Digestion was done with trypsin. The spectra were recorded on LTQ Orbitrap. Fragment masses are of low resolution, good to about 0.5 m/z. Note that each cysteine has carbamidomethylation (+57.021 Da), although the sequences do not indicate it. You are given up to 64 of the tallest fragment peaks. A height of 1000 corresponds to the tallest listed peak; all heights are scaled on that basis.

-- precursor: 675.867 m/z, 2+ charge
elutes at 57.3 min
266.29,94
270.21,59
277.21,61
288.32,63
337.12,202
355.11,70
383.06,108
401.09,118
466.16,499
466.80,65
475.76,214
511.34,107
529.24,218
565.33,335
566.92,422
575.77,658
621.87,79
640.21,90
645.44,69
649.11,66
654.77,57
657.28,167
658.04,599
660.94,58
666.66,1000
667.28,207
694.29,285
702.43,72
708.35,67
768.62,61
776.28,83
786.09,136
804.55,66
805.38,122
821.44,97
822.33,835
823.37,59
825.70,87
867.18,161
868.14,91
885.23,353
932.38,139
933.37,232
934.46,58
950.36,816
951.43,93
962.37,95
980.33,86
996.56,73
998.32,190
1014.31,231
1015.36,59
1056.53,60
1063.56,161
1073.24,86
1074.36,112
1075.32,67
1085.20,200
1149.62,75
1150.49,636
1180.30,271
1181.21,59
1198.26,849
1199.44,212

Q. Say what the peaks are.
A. y2+ = 266.29; y3+ = 337.12; y4+ = 466.16; y5+ = 565.33; y6+ = 694.29; y7+ = 822.33; y8+ = 950.36; y8++ = 475.76; y9+ = 1063.56; y10+ = 1150.49; y10++ = 575.77; b4+ = 401.09; b5+ = 529.24; b6+ = 657.28; b7+ = 786.09; b8+ = 885.23; b9+ = 1014.31; b10+ = 1085.20; b11+ = 1198.26; y7-NH3+ = 805.38; y8-H2O+ = 932.38; y8-NH3+ = 933.37; y8-H2O++ = 466.80; b4-H2O+ = 383.06; b8-H2O+ = 867.18; b6-NH3+ or y11++ = 640.21; prec-H2O++ = 666.66; y7+ isotope = 823.37; b8-H2O+ isotope = 868.14; y8-NH3+ isotope = 934.46; y8+ isotope = 951.43; b9+ isotope = 1015.36; b11+ isotope = 1199.44

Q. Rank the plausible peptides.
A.
1. AESLQQEVEALK(+6.02) (high)

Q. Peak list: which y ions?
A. y2, y3, y4, y5, y6, y7, y8, y9 and y10.